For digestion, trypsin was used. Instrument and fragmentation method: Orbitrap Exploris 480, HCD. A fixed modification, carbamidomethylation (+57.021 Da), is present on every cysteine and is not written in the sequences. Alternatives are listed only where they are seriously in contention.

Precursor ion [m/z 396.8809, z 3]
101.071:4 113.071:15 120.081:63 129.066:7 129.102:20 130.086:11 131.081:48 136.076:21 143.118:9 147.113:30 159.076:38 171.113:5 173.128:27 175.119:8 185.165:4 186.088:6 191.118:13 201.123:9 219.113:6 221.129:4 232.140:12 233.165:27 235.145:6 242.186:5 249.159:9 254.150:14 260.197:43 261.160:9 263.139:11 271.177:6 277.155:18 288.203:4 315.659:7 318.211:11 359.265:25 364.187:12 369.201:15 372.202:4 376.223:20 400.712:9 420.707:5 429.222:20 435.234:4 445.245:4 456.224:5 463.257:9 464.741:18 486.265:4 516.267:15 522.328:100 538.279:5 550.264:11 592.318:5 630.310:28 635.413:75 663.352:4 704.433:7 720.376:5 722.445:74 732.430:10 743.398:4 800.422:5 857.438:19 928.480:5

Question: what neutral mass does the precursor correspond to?
The expression (m/z − 1.00728) × 3 evaluates to 1187.621 Da.

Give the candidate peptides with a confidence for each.
FLAGFTEYLK - probable, 95%

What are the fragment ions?
Imm-F	120.081
y1-H2O	129.102
y1-NH3	130.086
Imm-Y	136.076
y1	147.113
a2	233.165
y2-H2O	242.186
y2	260.197
b2	261.160
y6++	400.712
y7-NH3++	420.707
y7++	429.222
y8-NH3++	456.224
y8++	464.741
y6	800.422
y7	857.438
y8	928.480
Another precursor seems to contribute: ASIYVLK, 2+, precursor 397.24. Ions: b2 159.076, y3 359.265, y4 522.328, y5 635.413, y6 722.445